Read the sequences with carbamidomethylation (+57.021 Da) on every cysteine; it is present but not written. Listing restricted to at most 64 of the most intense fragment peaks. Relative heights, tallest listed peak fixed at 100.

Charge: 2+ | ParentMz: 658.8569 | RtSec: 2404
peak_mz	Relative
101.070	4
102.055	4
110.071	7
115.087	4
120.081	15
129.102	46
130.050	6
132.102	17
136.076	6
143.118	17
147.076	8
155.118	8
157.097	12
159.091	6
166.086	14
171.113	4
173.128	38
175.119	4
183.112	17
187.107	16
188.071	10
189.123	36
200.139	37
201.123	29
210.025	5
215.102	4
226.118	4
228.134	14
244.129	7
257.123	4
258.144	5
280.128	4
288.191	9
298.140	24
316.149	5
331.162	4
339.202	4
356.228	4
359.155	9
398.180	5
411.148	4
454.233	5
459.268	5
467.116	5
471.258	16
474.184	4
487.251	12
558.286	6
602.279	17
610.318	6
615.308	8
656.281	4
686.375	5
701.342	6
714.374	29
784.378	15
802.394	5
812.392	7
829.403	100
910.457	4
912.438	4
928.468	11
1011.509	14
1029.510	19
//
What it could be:
* NLKDSGVDVTVGL [0.99]
Formula: C56H97N15O21; Mass error: +0.7 ppm; Matched intensity: 70%; Bonds covered: 11 of 12; Protein's organism: Pseudomonas aeruginosa; Observed mass: 1315.699 Da; Specificity: one end was not made by the enzyme
Fragment ions: {"y1 +L": 132.102, "y2 +G": 189.123, "y3 +V": 288.191, "b2 +NL": 228.134, "b3 +K": 356.228, "b4 +D": 471.258, "b5 +S": 558.286, "b6 +G": 615.308, "b7 +V": 714.374, "b8 +D": 829.403, "b9 +V": 928.468, "b10 +T": 1029.510, "y2-H2O": 171.113, "b3-NH3": 339.202, "b4-NH3": 454.233, "b9-H2O": 910.457, "b10-H2O": 1011.509, "a2": 200.139, "int(GV-CO)": 129.102, "int(GV)": 157.097, "int(VT-CO)": 173.128, "int(VT-H2O)": 183.112, "int(VD-CO)": 187.107, "int(VT)": 201.123, "int(VD)": 215.102, "int(KD)": 244.129, "int(TVG)": 258.144, "int(DVT-H2O)": 298.140, "int(DVT)": 316.149, "int(KDS)": 331.162, "int(DSGV)": 359.155}

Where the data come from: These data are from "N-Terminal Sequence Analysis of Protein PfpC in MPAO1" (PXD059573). Organism: Pseudomonas aeruginosa PAO1. Recorded for this sample: strain: MPAO1; extract: in-gel protease digest. Proteolysis: chymotrypsin. Acquisition instrument: Q Exactive HF.